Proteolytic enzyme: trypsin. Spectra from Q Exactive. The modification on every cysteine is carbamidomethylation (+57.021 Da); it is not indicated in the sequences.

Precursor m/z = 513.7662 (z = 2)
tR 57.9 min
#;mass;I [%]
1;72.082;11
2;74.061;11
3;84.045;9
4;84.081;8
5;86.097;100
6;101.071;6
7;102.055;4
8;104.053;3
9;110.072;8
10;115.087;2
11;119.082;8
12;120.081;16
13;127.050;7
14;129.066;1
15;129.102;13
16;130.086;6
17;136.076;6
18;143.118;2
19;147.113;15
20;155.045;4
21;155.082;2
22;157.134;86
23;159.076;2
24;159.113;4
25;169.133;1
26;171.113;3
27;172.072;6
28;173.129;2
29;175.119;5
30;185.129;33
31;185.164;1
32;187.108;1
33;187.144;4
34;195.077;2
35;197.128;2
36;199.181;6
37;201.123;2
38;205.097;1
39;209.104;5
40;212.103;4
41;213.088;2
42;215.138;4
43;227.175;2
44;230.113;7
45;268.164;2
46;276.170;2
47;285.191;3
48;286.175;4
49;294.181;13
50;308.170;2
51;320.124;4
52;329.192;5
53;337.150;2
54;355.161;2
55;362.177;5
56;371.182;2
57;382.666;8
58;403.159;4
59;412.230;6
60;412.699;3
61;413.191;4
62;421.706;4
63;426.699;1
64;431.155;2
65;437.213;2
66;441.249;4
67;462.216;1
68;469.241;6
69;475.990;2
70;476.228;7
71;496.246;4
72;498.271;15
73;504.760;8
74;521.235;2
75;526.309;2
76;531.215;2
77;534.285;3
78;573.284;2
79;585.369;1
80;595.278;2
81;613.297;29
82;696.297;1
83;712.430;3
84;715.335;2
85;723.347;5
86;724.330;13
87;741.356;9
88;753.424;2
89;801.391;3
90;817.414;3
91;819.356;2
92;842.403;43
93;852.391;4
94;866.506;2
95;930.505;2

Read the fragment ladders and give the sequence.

The precursor at m/z 513.7662, charge 2+, has a neutral mass of 1025.518 Da.

y ions read from the C-terminal end; the starting point is water plus a proton (19.018):
y1 147.113: +128.095 = K
y2 294.181: +147.068 = F
y3 441.249: +147.068 = F
y4 498.271: +57.022 = G
y5 613.297: +115.026 = D
y6 741.356: +128.059 = Q
y7 842.403: +101.047 = T
How far from the last y ion to MH+? 184.12 = a gap, perhaps A + L/I

Start at 1.007 (a proton) and follow the b series from the N-terminus:
b2 185.129: +184.122 = a gap, perhaps A + L/I
b3 286.175: +101.046 = T

Partial sequence: {184.122}TQDGFFK.

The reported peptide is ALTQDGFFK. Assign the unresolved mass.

The gap of 184.122 is AL, calculated 184.121.
The peptide's calculated mass is 1025.518 Da.

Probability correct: 0.99
Matched peaks:
74.061 → immonium T
84.045 → immonium Q-NH3
84.081 → immonium K-NH3
86.097 → immonium L/I
101.071 → immonium Q
120.081 → immonium F
129.102 → y1-H2O
130.086 → y1-NH3
147.113 → y1
157.134 → a2
185.129 → b2
187.144 → int(LT-CO)
197.128 → int(LT-H2O)
205.097 → int(GF)
212.103 → int(TQ-H2O)
215.138 → int(LT)
230.113 → int(TQ)
268.164 → b3-H2O
276.170 → y2-H2O
286.175 → b3
294.181 → y2
320.124 → int(DGF)
362.177 → y6-H2O(2+)
371.182 → y6(2+)
412.699 → y7-H2O(2+)
413.191 → y7-NH3(2+)
421.706 → y7(2+)
441.249 → y3
469.241 → y8-H2O(2+)
498.271 → y4
504.760 → precursor-H2O(2+)
613.297 → y5
715.335 → b7-H2O
723.347 → y6-H2O
724.330 → y6-NH3
741.356 → y6
842.403 → y7